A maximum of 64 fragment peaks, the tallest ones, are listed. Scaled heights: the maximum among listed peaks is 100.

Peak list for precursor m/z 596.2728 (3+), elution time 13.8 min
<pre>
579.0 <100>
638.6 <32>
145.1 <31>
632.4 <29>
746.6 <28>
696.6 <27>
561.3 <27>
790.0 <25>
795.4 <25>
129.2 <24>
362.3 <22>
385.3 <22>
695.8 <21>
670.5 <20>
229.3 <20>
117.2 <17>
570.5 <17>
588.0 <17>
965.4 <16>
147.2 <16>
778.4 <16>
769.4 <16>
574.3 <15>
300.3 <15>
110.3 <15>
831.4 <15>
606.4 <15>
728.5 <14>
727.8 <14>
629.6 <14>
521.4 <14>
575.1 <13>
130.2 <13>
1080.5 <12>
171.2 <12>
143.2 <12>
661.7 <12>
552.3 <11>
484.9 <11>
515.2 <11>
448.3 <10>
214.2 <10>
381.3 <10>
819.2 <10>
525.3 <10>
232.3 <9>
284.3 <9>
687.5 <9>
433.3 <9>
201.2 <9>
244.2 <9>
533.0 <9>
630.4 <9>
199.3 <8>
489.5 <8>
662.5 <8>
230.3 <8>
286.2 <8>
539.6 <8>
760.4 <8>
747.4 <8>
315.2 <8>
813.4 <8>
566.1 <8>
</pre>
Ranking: {"SGSTDQAVRDQFNSM[Oxidation]K": "99%"}
Elemental formula: C71H115N23O29S
Order not fixed by the main ion series: S1-G2, A7-V8, R9-N13, S14-M15
Annotation: {"147.2": "y1+", "381.3": "y3+", "521.4": "y8++", "606.4": "y10++", "670.5": "y11++", "727.8": "y12++", "778.4": "y13++", "145.1": "b2+", "232.3": "b3+", "448.3": "b5+", "746.6": "b8+", "129.2": "y1-H2O+", "214.2": "b3-H2O+", "315.2": "b4-H2O+", "630.4": "b7-NH3+", "117.2": "a2+"}

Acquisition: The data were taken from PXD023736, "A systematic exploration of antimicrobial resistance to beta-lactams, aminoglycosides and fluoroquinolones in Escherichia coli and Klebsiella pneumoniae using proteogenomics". Sample source (organism): Escherichia coli. Experimental condition: material: cell pellet; medium: Mueller-Hinton II broth; time: overnight culture. The protease used was trypsin. Note that the data were acquired on Orbitrap Fusion Lumos with HCD fragmentation. Fragment m/z values are accurate only to about 0.5.